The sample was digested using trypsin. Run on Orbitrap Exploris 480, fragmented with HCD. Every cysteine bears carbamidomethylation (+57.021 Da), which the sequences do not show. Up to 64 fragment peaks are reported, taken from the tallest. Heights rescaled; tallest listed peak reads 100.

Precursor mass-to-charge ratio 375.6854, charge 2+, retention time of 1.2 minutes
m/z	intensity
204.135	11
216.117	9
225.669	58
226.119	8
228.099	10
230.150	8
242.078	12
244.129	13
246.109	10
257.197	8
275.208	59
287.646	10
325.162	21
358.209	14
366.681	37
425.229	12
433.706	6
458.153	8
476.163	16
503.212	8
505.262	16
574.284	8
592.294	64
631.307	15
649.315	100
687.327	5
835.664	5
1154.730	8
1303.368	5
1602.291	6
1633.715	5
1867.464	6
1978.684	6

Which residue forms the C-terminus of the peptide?
Lysine [K].

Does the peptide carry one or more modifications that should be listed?
No, none to report.

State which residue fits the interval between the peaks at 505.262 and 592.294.
A difference of 87.032 is observed; it matches serine (S), residue mass 87.032.

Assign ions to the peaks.
mz,ion
275.208,y2 +KK
505.262,y4 +DD
592.294,y5 +S
649.315,y6 +G
325.162,y6^2
246.109,b3 +TGS
476.163,b5 +DD
257.197,y2-H2O
244.129,y4-H2O^2
574.284,y5-H2O
287.646,y5-H2O^2
631.307,y6-H2O
228.099,b3-H2O
458.153,b5-H2O
366.681,precursor-H2O^2

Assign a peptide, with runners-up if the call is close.
* TGSDDKK (95%)